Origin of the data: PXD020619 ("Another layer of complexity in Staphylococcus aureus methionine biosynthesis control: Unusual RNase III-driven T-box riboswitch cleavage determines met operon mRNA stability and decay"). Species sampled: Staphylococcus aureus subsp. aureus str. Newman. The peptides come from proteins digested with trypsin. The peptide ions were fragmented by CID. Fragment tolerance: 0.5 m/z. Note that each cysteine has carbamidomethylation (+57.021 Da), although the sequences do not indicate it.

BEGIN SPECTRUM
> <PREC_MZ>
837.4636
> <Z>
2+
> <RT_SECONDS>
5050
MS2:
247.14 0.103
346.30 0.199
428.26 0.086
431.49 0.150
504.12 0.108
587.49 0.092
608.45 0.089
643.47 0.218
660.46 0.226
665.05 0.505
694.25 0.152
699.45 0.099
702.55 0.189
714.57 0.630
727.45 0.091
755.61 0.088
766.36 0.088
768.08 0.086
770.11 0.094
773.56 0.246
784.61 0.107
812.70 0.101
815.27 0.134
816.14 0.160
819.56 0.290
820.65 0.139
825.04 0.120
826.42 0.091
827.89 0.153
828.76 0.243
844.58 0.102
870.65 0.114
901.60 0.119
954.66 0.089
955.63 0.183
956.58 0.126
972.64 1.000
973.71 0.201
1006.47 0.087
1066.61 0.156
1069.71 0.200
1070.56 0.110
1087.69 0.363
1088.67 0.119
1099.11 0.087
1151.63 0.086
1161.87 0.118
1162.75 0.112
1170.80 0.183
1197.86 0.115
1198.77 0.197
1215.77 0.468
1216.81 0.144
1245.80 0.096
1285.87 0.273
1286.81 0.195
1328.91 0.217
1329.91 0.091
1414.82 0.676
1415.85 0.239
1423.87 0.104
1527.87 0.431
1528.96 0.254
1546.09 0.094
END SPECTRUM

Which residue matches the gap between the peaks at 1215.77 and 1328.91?
Gap 113.14: leucine or isoleucine (L/I), residue mass 113.08.

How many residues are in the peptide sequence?
It has 14 residues.

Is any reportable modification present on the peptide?
None.

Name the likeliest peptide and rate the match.
FVVIQDQALRDELK
Assignment confidence: 99%

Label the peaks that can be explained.
247.14 -> b2, 346.30 -> b3, 431.49 -> a4, 587.49 -> b5, 608.45 -> y10(2+), 643.47 -> y5-17 or b11(2+), 660.46 -> y5, 665.05 -> y11(2+), 702.55 -> b6, 714.57 -> y12(2+), 773.56 -> y6, 828.76 -> prec-18(2+), 844.58 -> y7, 901.60 -> b8, 954.66 -> y8-18, 955.63 -> y8-17, 956.58 -> y8-17+i, 972.64 -> y8, 973.71 -> y8+i, 1069.71 -> y9-18, 1070.56 -> y9-18+i, 1087.69 -> y9, 1088.67 -> y9+i, 1170.80 -> b10, 1215.77 -> y10, 1216.81 -> y10+i, 1285.87 -> b11, 1286.81 -> b11+i, 1328.91 -> y11, 1329.91 -> y11+i, 1414.82 -> b12, 1415.85 -> b12+i, 1527.87 -> b13, 1528.96 -> b13+i

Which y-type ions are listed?
y5, y6, y7, y8, y9, y10, y11 and y12.

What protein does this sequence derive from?
Putative NAD(P)H nitroreductase SAV2523 (SAV2523, Q99RB2), residues 53 to 66.

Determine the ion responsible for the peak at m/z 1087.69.
m/z 1087.69 = y9; the last 9 residues (DQALRDELK), charge 1+.

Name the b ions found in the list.
b2, b3, b5, b6, b8, b10, b11, b12 and b13.